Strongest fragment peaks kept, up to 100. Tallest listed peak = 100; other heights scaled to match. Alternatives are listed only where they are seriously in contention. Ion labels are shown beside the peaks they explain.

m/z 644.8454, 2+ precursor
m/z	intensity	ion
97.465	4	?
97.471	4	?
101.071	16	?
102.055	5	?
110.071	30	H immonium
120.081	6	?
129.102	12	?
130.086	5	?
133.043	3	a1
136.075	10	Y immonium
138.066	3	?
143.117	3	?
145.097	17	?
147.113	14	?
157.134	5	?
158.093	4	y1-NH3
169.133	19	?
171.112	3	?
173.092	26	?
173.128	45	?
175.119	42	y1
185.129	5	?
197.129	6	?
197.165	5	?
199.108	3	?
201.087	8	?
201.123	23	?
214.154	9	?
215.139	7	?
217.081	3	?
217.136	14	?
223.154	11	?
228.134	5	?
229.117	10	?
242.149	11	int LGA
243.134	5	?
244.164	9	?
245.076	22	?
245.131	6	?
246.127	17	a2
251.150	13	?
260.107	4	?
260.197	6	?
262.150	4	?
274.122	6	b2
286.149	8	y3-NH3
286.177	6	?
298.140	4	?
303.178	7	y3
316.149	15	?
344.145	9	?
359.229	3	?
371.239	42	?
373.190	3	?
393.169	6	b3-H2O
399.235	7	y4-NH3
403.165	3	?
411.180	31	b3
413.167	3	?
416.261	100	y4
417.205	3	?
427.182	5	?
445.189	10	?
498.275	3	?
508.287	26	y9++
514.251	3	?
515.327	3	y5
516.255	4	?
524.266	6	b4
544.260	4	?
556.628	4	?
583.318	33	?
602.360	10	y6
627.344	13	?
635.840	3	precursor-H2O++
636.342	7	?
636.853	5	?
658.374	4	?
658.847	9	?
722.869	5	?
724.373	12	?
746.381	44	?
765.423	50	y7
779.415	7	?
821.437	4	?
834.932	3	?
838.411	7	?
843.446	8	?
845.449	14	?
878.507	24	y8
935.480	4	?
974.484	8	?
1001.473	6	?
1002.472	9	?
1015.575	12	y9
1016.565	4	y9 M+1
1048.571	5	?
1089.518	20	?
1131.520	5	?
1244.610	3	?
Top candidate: C[+57.0215]LHIYSVLGAR
Certainty: firm
Modified residues: carbamidomethylation on C1
Precursor error: +0.4 ppm
Share of listed intensity explained: 37%
Neutral mass: 1287.676 Da
Order taken from the database: C1-L2, G9-A10

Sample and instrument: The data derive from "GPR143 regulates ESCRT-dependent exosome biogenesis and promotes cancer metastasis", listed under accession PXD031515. Derived from Homo sapiens. These spectra were measured on Q Exactive.